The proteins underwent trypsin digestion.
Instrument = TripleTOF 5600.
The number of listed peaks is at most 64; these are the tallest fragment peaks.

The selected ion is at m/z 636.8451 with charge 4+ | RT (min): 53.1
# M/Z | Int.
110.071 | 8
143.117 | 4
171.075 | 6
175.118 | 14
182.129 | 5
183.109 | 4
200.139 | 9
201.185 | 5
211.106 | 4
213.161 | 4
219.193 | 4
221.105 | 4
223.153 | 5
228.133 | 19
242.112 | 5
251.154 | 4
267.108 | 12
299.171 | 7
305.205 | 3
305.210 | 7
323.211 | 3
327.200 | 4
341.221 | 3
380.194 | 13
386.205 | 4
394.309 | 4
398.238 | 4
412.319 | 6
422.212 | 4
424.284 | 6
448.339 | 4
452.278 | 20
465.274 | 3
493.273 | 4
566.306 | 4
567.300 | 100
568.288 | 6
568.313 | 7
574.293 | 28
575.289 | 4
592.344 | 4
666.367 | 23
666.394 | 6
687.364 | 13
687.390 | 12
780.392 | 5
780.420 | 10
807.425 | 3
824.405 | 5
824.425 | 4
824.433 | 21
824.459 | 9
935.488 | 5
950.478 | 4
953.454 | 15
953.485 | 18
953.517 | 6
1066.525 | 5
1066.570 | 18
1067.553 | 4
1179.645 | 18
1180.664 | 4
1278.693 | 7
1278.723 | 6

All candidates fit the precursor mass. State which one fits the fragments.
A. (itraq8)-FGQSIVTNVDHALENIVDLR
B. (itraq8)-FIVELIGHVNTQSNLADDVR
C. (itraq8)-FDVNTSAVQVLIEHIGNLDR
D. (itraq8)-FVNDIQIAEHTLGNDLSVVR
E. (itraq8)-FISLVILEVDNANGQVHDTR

Candidate C. Totals of matched b and y ions: 3 for A, 3 for B, 12 for C, 3 for D and 2 for E.

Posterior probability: 0.99
Ion assignments:
- y(1), 175.118
- y(5), 574.293
- y(6), 687.390
- y(7), 824.433
- y(8), 953.485
- y(9), 1066.570
- y(10), 1179.645
- y(11), 1278.723
- b(1), 452.278
- b(2), 567.300
- b(3), 666.367
- b(4), 780.420
- y(3)-17, 386.205
- y(7)-17, 807.425
- b(6)-18, 950.478
- a(1), 424.284
- int(VQ-28), 200.139
- int(VL), 213.161
- int(VQ), 228.133
- int(EH), 267.108
- int(AVQ), 299.171
- int(VQV), 327.200
- int(IEH), 380.194
- int(AVQV), 398.238
- int(HIGN), 422.212
- int(LIEH), 493.273
- H immonium, 110.071
- whole tag, 305.210